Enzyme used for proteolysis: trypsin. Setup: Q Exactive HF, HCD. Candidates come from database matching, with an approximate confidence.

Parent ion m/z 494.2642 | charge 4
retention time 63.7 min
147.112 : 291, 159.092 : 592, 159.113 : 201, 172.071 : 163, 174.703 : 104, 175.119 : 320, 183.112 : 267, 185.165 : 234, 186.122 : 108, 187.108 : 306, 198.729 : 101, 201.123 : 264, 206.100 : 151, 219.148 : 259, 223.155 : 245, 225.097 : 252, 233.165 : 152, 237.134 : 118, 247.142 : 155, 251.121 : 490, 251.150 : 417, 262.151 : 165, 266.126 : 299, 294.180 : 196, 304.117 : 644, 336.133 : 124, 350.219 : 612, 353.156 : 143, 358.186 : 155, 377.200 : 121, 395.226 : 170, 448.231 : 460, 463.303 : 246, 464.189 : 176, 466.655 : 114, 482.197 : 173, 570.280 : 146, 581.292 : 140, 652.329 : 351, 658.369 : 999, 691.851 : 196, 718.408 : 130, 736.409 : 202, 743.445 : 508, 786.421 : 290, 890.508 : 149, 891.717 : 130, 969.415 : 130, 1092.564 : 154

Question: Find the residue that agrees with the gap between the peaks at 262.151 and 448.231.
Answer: Subtraction gives 186.080, which matches the residue mass of tryptophan (W) (186.079).

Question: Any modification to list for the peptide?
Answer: No, nothing to report.

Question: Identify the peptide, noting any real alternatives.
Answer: LVHLWSVESHQPLWSR [98%]

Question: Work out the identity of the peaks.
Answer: {"159.092": "imm(W)", "175.119": "y_1", "185.165": "a_2", "262.151": "y_2", "350.219": "b_3", "353.156": "int(SHQ)", "448.231": "y_3", "463.303": "b_4", "482.197": "int(ESHQ)", "570.280": "y_9(2+)", "658.369": "y_5", "718.408": "b_6-H2O", "736.409": "b_6", "786.421": "y_6"}

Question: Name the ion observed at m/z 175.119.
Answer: The ion y_1 accounts for m/z 175.119: the last residue (R), charge 1+.

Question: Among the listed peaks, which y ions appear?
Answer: y1, y2, y3, y5, y6 and y9.

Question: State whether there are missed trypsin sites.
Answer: No.

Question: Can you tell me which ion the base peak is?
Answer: m/z 658.369 is identified as y_5, representing the last 5 residues (PLWSR), charge 1+.